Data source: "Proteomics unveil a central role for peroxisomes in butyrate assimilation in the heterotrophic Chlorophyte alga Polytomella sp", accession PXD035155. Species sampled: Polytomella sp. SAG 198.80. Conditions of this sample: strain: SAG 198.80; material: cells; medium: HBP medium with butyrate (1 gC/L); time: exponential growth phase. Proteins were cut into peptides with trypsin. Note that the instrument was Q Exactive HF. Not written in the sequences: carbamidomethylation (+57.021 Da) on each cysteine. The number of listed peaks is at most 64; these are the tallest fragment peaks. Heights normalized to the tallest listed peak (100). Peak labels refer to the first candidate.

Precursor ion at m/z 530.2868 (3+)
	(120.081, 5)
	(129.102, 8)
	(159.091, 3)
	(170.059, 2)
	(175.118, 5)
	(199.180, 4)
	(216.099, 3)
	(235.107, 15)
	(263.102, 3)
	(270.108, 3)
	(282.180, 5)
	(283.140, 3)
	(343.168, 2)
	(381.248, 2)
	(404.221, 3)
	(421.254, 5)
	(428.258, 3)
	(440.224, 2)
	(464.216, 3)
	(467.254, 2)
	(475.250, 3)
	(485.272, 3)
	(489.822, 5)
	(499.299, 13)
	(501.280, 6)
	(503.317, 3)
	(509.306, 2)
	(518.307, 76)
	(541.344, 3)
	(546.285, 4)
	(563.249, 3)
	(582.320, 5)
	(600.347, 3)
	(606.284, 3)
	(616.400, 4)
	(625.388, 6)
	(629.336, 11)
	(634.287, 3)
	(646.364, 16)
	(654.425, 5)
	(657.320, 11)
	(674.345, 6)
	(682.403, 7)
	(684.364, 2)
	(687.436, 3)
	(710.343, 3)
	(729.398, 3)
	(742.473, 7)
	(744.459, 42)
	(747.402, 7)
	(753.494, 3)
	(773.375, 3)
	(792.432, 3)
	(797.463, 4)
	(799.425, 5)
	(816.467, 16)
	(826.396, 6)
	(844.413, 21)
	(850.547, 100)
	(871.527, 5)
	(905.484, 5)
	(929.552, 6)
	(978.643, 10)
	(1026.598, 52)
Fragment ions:
| m/z | ion |
|---|---|
| 120.081 | imm F |
| 175.118 | y_1 |
| 235.107 | a_2 |
| 263.102 | b_2 |
| 282.180 | int PLA |
| 381.248 | int PLAV |
| 404.221 | y_3-NH3 |
| 421.254 | y_3 |
| 501.280 | y_4-NH3 |
| 509.306 | int PLAVQ |
| 518.307 | y_4 |
| 563.249 | b_5 |
| 629.336 | y_5-NH3 |
| 646.364 | y_5 |
| 773.375 | b_7 |
| 816.467 | y_7 |
| 826.396 | b_8-H2O |
| 844.413 | b_8 |
| 929.552 | y_8 |
| 1026.598 | y_9 |
Top hit: DFDGKPLAVQPFVR 99%
Modifications: none
Molecular formula: C74H113N19O20
Monoisotopic mass: 1587.8409 Da
Precursor error: -1.5 ppm
Matched intensity: 44%
Backbone bonds with an ion: 9 of 13
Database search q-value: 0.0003
Residues the ladder does not order: D1-F2, D3-K5, F12-V13